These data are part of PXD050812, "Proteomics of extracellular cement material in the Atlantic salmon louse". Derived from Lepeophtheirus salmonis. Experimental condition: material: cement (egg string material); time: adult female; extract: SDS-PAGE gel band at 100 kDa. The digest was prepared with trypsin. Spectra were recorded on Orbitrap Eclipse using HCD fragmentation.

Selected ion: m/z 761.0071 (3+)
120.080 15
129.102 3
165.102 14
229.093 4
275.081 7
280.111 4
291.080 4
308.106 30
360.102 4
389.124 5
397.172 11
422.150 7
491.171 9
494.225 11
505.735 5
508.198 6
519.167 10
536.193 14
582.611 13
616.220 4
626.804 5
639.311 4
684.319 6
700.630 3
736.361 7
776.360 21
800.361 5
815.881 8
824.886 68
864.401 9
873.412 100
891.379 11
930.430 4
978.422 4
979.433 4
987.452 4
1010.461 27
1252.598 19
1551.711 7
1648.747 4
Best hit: FC[Carbamidomethyl]NNPPPSDGGKPC[Carbamidomethyl]SGYGLEK (0.90)
Molecular formula: C97H145N27O33S2; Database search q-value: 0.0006; Taxon: Lepeophtheirus salmonis; Neutral mass: 2279.999 Da
Identified fragments: 1010.46 -> y9 | 505.74 -> y9²⁺ | 1252.60 -> y12 | 626.80 -> y12²⁺ | 684.32 -> y13²⁺ | 1551.71 -> y15 | 776.36 -> y15²⁺ | 824.89 -> y16²⁺ | 873.41 -> y17²⁺ | 930.43 -> y18²⁺ | 987.45 -> y19²⁺ | 308.11 -> b2 | 422.15 -> b3 | 536.19 -> b4 | 129.10 -> y1-H2O | 815.88 -> y16-H2O²⁺ | 864.40 -> y17-H2O²⁺ | 519.17 -> b4-NH3 | 616.22 -> b5-NH3 | 280.11 -> a2 | 508.20 -> a4 | 229.09 -> internal-NN | 275.08 -> internal-C[Carbamidomethyl]N | 389.12 -> internal-C[Carbamidomethyl]NN | 397.17 -> internal-PPSD | 494.23 -> internal-PPPSD | 120.08 -> F immonium